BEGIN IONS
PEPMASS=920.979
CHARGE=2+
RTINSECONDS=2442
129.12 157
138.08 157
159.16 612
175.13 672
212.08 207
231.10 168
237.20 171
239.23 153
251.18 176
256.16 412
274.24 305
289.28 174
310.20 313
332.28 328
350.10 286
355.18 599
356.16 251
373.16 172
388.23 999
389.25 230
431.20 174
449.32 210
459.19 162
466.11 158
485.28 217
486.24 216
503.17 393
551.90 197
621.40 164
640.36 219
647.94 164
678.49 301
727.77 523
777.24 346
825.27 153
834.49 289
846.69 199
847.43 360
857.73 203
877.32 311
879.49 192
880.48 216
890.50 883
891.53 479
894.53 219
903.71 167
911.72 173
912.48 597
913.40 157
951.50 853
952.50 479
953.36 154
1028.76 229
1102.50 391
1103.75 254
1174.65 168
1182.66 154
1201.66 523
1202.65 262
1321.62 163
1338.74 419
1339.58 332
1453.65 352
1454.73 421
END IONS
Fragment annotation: y1 +R at 175.13, y2 +N at 289.28, y3 +V at 388.23, y4 +D at 503.17, y5 +H at 640.36, y6 +H at 777.24, y7 +L at 890.50, y9 +PD at 1102.50, y9^2+ at 551.90, y11^2+ +PR at 678.49, b2 +WS at 274.24, b3 +V at 373.16, b8 at 951.50, b10 +LH at 1201.66, b11 +H at 1338.74, b12 +D at 1453.65, y4-18 at 485.28, b2-18 at 256.16, b3-18 at 355.18, b11-17 at 1321.62, y3 isotope at 389.25, y7 isotope at 891.53, b8 isotope at 952.50, b10 isotope at 1202.65, b11 isotope at 1339.58
Top candidate: WSVLPRPDLHHDVNR
Confidence in the match: 99%
Mods: none
Elemental formula: C82H125N27O22
Backbone bonds with an ion: 11 of 14
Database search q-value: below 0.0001
Source protein: Attractin (ATRN, O75882)
Residues: 600-614
Species: Homo sapiens
Residues the ladder does not order: W1-S2, P5-R6, P7-D8

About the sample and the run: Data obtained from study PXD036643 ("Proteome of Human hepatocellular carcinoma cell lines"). Organism(s): Homo sapiens. Cells lysed in T-PER with sonication, FASP trypsin digestion, high-pH reversed-phase tip fractionation into six fractions; nanoLC C18 80-min gradient on Orbitrap Fusion Lumos, DDA with HCD and ion-trap MS2. Protease used: trypsin. Fragmentation = HCD. MS2 resolution: low (0.5 m/z tolerance).